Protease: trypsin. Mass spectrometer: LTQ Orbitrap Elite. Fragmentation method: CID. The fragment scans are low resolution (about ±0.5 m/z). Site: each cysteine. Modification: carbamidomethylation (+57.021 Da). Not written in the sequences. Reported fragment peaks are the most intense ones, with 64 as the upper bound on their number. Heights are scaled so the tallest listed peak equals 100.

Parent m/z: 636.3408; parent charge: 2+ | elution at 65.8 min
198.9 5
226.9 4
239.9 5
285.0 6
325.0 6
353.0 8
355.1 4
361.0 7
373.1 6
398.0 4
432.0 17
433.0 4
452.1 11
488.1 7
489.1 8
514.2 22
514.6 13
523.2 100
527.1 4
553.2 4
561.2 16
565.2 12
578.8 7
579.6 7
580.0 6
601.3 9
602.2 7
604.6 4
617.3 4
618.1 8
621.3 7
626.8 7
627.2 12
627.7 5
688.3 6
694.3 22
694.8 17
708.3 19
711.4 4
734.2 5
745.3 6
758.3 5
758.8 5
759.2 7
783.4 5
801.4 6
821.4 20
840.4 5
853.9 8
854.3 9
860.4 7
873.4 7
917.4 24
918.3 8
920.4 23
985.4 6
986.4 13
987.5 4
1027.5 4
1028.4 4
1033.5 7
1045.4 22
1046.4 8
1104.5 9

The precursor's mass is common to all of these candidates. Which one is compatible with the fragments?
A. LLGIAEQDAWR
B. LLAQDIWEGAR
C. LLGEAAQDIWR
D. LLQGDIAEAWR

Which one? D, LLQGDIAEAWR. b and y ions that find a matching peak: 7 for A, 8 for B, 5 for C and 15 for D.

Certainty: 0.99
Explained peaks: 361.0 = y2, 432.0 = y3, 561.2 = y4, 745.3 = y6, 860.4 = y7, 917.4 = y8, 1045.4 = y9, 523.2 = y9 2+, 355.1 = b3, 527.1 = b5, 711.4 = b7, 840.4 = b8, 1027.5 = y9-H2O, 514.2 = y9-H2O 2+, 694.3 = b7-NH3, 627.2 = prec-H2O 2+, 433.0 = y3 M+1, 918.3 = y8 M+1, 1046.4 = y9 M+1